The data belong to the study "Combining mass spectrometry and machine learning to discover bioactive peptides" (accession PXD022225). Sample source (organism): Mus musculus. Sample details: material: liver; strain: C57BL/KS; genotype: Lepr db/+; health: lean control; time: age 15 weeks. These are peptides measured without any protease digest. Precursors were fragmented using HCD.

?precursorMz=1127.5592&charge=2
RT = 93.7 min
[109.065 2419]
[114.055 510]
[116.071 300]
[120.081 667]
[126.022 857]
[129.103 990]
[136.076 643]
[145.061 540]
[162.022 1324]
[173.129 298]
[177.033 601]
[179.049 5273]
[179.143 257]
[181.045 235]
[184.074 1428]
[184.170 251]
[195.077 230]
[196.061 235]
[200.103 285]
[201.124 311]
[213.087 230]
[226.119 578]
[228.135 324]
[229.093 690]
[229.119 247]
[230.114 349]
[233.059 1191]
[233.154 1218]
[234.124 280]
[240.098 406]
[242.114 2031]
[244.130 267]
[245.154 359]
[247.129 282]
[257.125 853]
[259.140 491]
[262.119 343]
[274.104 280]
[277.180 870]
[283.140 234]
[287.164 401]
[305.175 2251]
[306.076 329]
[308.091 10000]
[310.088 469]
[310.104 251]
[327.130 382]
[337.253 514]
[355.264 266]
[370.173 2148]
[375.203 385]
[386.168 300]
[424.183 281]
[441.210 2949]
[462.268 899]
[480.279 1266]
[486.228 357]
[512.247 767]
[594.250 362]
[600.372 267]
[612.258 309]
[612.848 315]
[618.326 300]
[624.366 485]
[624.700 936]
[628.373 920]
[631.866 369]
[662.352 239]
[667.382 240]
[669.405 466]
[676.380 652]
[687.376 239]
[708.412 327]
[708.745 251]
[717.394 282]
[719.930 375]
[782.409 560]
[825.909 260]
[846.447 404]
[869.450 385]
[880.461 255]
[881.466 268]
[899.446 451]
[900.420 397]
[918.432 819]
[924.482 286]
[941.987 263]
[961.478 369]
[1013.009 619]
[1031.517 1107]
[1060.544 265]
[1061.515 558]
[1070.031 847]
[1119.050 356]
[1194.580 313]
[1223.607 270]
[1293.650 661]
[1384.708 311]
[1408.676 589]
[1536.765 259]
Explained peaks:
114.055 b1
116.071 y1
120.081 immonium F
136.076 immonium Y
213.087 y2-NH3
230.114 y2
242.114 b2
327.130 y3-NH3
370.173 b3
375.203 int(NFI)
386.168 int(QAAD)
424.183 b4-NH3
441.210 b4
512.247 b5
825.909 b14^2+
846.447 y7
899.446 b15^2+
900.420 b8-H2O
918.432 b8
961.478 y8
1013.009 b17^2+
1031.517 b9
1060.544 y9
1061.515 b18-NH3^2+
1070.031 b18^2+
1119.050 prec-NH3^2+
1194.580 b10
1223.607 y10
1293.650 b11
1408.676 b12
1536.765 b13
Proposed peptide: (+42.01)-AQQAADKYLYVDKNFINNP, 0.99
Molecular formula: C102H152N26O32
Precursor error: -1.2 ppm
Species: Mus musculus